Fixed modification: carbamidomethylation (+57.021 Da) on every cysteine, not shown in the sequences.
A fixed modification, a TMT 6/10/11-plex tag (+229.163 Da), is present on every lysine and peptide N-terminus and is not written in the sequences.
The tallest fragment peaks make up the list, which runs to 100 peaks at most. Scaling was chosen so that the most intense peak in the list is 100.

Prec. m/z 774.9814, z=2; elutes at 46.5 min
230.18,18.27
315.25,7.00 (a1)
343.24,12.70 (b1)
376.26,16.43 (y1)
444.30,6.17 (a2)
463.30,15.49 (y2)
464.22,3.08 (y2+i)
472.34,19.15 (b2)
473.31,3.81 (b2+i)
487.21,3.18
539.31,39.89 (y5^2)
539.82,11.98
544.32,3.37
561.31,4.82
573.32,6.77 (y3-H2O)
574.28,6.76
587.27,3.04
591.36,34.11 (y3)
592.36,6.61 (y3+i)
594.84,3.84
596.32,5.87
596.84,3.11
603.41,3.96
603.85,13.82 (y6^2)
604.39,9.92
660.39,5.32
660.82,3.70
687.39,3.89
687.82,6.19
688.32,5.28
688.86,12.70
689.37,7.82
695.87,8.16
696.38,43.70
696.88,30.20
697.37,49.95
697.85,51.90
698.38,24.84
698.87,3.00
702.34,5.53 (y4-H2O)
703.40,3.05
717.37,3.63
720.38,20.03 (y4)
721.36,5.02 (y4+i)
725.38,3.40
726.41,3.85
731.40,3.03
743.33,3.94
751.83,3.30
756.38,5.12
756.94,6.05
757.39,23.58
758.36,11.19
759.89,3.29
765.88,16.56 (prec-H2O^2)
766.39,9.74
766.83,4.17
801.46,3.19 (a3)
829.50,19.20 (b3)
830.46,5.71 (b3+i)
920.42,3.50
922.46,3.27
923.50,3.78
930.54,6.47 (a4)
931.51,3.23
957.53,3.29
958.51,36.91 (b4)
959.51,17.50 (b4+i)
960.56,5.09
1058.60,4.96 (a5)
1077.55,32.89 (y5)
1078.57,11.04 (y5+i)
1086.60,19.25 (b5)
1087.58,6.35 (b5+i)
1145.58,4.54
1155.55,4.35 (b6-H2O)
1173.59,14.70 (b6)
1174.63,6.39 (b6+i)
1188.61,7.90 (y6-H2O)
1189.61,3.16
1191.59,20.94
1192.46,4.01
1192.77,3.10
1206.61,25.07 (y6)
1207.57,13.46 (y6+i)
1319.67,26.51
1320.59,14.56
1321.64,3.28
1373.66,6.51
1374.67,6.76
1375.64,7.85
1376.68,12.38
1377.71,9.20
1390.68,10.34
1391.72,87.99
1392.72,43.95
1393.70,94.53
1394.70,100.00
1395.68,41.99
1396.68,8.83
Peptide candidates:
* IEKEQSK | very high
Modified residues: only the fixed ones | Formula: C60[13C]12H124N13[15N]3O20 | Monoisotopic mass: 1547.9491 Da | Matched intensity: 33% | Bonds covered: 6 of 6 | Residues whose order the peaks leave open: none

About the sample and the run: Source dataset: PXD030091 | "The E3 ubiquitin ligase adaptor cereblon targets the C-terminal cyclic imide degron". Species listed for the study: Homo sapiens and Bos taurus. Experimental condition: strain: HEK293T; material: cells. Enzymatic digestion was performed using trypsin. The fragmentation method was CID, and the measurements were made on Orbitrap Fusion Lumos. Expect fragment mass errors of up to 0.5 m/z.